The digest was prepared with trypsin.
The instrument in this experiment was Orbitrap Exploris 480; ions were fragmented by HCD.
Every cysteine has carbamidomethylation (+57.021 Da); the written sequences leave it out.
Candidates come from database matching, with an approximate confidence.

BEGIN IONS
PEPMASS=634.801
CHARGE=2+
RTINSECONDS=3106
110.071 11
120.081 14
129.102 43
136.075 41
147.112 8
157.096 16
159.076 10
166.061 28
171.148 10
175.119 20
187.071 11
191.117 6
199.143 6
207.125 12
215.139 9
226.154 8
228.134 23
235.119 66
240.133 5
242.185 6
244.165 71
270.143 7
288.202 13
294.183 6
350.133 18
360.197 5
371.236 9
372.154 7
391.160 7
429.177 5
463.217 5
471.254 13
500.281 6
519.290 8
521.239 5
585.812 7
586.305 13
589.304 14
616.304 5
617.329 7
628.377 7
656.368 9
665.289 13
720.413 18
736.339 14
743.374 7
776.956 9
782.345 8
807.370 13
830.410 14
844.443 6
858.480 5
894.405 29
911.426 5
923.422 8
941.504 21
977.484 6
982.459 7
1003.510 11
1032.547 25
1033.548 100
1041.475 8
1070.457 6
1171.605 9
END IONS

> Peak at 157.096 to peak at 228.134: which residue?
They sit 71.038 apart, and that matches alanine (A) (residue mass 71.037).

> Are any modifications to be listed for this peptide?
Yes, modified as follows: oxidation on M7.

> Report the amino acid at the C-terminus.
R = arginine.

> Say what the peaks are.
120.081,imm. F
129.102,a2
157.096,b2
175.119,y1
228.134,b3
360.197,y3
521.239,y10 2+
589.304,y6
616.304,b7-CH4SO
736.339,y7
743.374,y8-CH4SO
807.370,y8
830.410,y9-CH4SO
894.405,y9
1041.475,y10

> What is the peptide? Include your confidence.
GVAFSAM(+15.99)GTAGQR (very likely, 90%)

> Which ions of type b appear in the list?
b2 and b3.

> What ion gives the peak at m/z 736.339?
The signal at m/z 736.339 corresponds to y7, namely the last 7 residues (MGTAGQR), charge 1+.

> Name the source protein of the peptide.
aldehyde dehydrogenase (NAD(+)) (pcd, Q1MAH0, Rhizobium johnstonii), residues 287 to 299; the same sequence is also encoded elsewhere (other genes: 16).